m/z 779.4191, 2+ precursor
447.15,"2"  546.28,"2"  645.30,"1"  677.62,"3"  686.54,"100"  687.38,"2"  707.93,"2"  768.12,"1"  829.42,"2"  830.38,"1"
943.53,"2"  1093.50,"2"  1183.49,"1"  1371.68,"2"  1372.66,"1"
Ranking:
1. SVPGCEGVALVVAQTK: 0.90
Modifications: none | Chemical formula: C67H116N18O22S | Calculated mass: 1556.8232 Da | Cleavages seen: 4 of 15
Peak assignments: 447.15 = y4, 546.28 = y5, 645.30 = y6, 686.54 = y14 2+, 1093.50 = b12-H2O, 1371.68 = y14, 1372.66 = y14 M+1

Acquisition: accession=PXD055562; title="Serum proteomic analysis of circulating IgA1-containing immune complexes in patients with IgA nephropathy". Species sampled: Homo sapiens. The study asks which serum proteins travel with IgA1 in circulating immune complexes in IgA nephropathy. Serum IgA1 from patients and healthy controls was purified and separated by size exclusion chromatography into three molecular forms: immune complexes, polymeric IgA1 and monomeric IgA1. Each form was proteolytically digested and its proteome profiled by LC-MS. Proteolysis: trypsin. The instrument was LTQ Orbitrap Velos. Low-resolution MS/MS; allow 0.5 m/z on fragment masses.